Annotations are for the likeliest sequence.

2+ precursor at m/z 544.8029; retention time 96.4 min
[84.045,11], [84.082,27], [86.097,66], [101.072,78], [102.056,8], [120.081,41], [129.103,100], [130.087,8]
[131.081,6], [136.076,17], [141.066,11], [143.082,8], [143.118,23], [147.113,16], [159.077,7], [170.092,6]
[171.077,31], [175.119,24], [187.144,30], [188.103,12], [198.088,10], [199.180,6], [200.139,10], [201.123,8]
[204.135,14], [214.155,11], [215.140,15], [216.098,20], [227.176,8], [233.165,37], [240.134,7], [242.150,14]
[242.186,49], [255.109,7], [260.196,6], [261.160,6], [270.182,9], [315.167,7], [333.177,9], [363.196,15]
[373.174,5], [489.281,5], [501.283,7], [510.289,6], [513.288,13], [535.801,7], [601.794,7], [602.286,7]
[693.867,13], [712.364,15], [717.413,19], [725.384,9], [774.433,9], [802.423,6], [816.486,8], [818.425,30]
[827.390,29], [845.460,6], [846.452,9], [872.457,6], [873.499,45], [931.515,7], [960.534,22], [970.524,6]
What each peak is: 147.11 is y1 | 260.20 is y2 | 717.41 is y6 | 816.49 is y7 | 873.50 is y8 | 960.53 is y9 | 216.10 is b2 | 129.10 is y1-H2O | 130.09 is y1-NH3 | 242.19 is y2-H2O | 198.09 is b2-H2O | 255.11 is b3-H2O | 101.07 is a1 | 188.10 is a2 | 535.80 is p-H2O²⁺ | 315.17 is int VNT | 84.05 is imm(E-H2O) | 84.08 is imm(K-NH3) | 86.10 is imm(L/I) | 102.06 is imm(E)
Match: (+57.02)-ASGVNTELLK
Confidence: 70%
Measured neutral mass: 1087.591 Da

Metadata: Sample details: organism: Synechococcus; treatment: cyanophage infection. Protease used: trypsin. Mass spectrometer: Q Exactive. Fragmentation method: HCD.